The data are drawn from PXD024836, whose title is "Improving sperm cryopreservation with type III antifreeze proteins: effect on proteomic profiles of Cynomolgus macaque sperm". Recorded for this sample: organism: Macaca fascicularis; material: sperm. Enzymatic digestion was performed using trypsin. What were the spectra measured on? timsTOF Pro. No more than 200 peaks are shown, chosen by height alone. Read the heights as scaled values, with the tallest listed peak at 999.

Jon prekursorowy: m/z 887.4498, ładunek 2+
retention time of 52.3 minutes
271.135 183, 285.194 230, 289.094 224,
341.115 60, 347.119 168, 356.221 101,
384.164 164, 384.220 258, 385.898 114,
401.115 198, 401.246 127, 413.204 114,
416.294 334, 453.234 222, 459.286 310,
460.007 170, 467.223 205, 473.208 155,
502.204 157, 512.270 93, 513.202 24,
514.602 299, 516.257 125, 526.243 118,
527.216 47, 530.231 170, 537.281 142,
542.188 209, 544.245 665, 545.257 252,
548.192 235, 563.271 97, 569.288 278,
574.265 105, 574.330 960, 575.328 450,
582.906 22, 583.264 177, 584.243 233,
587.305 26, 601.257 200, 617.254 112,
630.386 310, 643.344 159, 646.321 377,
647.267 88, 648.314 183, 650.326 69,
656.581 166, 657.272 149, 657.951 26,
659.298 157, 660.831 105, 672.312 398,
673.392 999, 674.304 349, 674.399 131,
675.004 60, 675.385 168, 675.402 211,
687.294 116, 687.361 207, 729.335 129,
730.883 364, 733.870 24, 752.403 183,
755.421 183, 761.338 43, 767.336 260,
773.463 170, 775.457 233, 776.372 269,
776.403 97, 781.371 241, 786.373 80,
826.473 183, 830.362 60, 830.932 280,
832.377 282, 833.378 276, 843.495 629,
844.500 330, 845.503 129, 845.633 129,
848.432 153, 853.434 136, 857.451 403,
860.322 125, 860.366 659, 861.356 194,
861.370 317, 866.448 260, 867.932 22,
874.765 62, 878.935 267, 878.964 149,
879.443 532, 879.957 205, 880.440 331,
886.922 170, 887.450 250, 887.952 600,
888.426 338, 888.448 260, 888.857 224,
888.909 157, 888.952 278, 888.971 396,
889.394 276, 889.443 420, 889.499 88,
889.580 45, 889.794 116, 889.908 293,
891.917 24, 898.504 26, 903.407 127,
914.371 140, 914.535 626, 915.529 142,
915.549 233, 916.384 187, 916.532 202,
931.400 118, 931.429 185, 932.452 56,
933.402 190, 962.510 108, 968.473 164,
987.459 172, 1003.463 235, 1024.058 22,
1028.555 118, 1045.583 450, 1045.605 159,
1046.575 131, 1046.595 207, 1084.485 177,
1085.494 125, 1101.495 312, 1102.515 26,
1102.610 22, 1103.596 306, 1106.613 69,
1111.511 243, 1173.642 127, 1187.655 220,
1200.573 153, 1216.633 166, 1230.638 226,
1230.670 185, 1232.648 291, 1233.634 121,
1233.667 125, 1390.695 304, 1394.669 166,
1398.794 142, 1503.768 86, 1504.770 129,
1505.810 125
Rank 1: AAQLC(cam)GAGMAAVVDK(carb)IR - 90%
Modifications: carbamidomethylation on C5 and carbamylation on K15
Molecular formula: C73H128N24O23S2
Precursor mass error: -9.9 ppm
Intensity explained: 37%
Backbone bonds with an ion: 10 of 16
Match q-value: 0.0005
Measured neutral mass: 1772.885 Da
Ions assigned: 574.330 [y4]; 673.392 [y5]; 843.495 [y7]; 914.535 [y8]; 1045.583 [y9]; 1102.610 [y10]; 1173.642 [y11]; 1230.670 [y12]; 1390.695 [y13]; 1503.768 [y14]; 752.403 [y14 2+]; 271.135 [b3]; 384.220 [b4]; 544.245 [b5]; 672.312 [b7]; 729.335 [b8]; 860.366 [b9]; 931.429 [b10]; 1101.495 [b12]; 1200.573 [b13]; 826.473 [y7-NH3]; 1028.555 [y9-NH3]; 526.243 [b5-H2O]; 583.264 [b6-H2O]; 584.243 [b6-NH3]; 914.371 [b10-NH3]; 1084.485 [b12-NH3]; 516.257 [a5]; 832.377 [a9]; 878.935 [p-NH3 2+]; 289.094 [internal-C(cam)GA]; 575.328 [y4 isotope]; 674.399 [y5 isotope]; 833.378 [a9 isotope]; 844.500 [y7 isotope]; 845.503 [y7 2nd isotope]; 861.370 [b9 isotope]; 879.443 [p-NH3 2+ isotope]; 1046.595 [y9 isotope]; 1085.494 [b12-NH3 isotope]; 1504.770 [y14 isotope]